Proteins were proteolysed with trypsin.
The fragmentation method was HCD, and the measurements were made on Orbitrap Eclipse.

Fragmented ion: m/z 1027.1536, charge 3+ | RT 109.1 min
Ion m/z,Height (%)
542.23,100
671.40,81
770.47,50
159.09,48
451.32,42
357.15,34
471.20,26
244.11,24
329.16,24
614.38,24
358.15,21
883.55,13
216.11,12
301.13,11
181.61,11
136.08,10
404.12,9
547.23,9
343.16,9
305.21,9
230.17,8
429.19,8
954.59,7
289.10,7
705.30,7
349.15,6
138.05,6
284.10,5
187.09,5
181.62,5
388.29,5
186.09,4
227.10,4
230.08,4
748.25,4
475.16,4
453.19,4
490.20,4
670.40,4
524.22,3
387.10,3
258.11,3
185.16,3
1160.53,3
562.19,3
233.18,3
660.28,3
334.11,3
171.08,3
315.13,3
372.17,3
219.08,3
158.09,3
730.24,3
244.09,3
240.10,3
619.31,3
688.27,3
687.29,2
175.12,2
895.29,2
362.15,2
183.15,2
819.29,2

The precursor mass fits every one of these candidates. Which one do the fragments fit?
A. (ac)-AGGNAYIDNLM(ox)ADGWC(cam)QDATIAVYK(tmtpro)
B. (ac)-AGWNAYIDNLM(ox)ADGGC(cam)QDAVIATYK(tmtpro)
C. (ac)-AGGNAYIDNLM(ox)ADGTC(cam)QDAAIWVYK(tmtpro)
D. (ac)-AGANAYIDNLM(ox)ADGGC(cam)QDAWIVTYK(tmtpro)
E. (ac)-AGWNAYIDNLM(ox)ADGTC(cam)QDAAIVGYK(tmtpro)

Best fit: E
In terms of matched b and y ions, the counts are 3 for A, 8 for B, 3 for C, 3 for D and 12 for E.

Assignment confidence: very high
Fragment assignments: imm. Y = 136.08; int(NA-CO) = 158.09; imm. W = 159.09; b2 = 171.08; int(NA) = 186.09; int(GW-CO) = 216.11; int(M(ox)A) = 219.08; int(DN) = 230.08; int(QD) = 244.09; int(GW) = 244.11; int(DAA) = 258.11; int(C(cam)Q) = 289.10; int(WN) = 301.13; intact tag = 305.21; int(QDA) = 315.13; a3 = 329.16; int(M(ox)AD) = 334.11; int(IDN) = 343.16; int(NAY) = 349.15; b3 = 357.15; int(GWN) = 358.15; int(WNA) = 372.17; int(C(cam)QD) = 404.12; int(GWNA) = 429.19; y1 = 451.32; b4-H2O = 453.19; b4 = 471.20; int(C(cam)QDA) = 475.16; int(DNLM(ox)) = 490.20; b5-H2O = 524.22; b5 = 542.23; y2 = 614.38; y3 = 671.40; b6-H2O = 687.29; b6-NH3 = 688.27; b6 = 705.30; y4 = 770.47; y5 = 883.55; y6 = 954.59; b10 = 1160.53